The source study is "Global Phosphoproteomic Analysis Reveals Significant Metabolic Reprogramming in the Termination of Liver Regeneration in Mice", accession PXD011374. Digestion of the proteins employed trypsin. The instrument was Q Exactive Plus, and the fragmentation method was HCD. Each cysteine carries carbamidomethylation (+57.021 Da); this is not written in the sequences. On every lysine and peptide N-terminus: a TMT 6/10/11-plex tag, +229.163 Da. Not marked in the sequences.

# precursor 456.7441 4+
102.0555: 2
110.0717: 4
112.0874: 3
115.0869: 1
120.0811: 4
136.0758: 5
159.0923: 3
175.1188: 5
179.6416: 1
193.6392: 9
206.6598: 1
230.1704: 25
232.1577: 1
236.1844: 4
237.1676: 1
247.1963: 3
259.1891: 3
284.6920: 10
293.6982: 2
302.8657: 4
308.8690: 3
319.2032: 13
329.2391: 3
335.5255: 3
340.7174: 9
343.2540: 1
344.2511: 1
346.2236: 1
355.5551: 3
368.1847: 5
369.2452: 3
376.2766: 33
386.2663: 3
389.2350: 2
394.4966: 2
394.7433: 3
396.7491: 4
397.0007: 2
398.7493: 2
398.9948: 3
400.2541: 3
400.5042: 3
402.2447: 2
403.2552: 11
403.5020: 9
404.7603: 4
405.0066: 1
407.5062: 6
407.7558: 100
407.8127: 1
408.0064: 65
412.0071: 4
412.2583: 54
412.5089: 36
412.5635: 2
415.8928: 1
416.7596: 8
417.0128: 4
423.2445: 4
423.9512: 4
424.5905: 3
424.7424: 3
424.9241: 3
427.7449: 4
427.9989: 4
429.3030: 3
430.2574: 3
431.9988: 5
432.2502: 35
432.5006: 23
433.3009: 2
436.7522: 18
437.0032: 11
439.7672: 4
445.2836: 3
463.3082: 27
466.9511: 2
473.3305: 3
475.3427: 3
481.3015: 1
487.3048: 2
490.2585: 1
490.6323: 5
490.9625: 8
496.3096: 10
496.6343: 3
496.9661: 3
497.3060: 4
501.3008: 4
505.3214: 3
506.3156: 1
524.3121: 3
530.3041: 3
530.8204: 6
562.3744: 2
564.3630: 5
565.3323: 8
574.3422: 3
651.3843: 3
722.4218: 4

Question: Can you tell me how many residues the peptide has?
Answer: 11 residues.

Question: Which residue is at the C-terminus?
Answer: Lysine, K.

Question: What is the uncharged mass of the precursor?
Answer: The neutral mass is 1822.947 Da, from (m/z − 1.00728) × 4.

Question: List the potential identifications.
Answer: RLS[+79.9663]S[+79.9663]LRASTSK
ID confidence: 0.95

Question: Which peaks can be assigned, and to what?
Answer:
432.2502 → precursor-H3PO4++++
376.2766 → y1
463.3082 → y2
230.1704 → tag ion
432.5006 → precursor-H3PO4++++ isotope
496.3096 → y7++
284.6920 → b3-H3PO4++
193.6392 → b1++
530.8204 → y8-H3PO4++
368.1847 → b6+++
722.4218 → y5
439.7672 → y6++
651.3843 → y4
112.0874 → immonium R-NH3
487.3048 → y7-H2O++
232.1577 → y2++